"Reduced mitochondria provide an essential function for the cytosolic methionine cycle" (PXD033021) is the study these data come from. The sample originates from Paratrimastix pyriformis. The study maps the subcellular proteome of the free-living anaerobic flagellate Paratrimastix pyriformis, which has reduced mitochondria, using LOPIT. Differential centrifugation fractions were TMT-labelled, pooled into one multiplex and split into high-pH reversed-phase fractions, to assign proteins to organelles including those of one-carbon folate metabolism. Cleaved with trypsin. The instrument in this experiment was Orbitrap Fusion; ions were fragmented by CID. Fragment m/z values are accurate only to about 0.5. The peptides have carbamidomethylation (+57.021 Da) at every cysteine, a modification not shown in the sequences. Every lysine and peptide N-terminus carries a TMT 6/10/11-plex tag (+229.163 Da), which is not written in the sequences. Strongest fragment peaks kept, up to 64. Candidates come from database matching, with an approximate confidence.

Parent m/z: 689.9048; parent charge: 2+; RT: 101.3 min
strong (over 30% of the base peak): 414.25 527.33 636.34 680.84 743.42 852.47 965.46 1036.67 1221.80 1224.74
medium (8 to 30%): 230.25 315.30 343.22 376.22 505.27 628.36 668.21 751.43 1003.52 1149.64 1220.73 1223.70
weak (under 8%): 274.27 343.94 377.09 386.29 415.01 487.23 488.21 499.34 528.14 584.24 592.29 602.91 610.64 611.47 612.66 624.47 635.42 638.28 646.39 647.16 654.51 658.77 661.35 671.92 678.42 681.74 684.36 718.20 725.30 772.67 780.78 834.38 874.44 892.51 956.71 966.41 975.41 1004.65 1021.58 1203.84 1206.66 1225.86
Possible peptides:
1) LALTDMEK (confident, 99%)
PTMs: only the fixed ones
Theoretical neutral mass: 1377.7943 Da
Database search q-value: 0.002
Taxon: Paratrimastix pyriformis
Measured neutral mass: 1377.795 Da
Stretches of unproven order: none
Assignments:
315.30	a1+
343.22	b1+
376.22	y1+
377.09	y1+ M+1
386.29	a2+
414.25	b2+
487.23	y2-H2O+
499.34	a3+
505.27	y2+
527.33	b3+
528.14	b3+ M+1
628.36	b4+
636.34	y3+
680.84	prec-H2O++
725.30	b5-H2O+
743.42	b5+
751.43	y4+
834.38	y5-H2O+
852.47	y5+
874.44	b6+
965.46	y6+
966.41	y6+ M+1
1003.52	b7+
1004.65	b7+ M+1
1036.67	y7+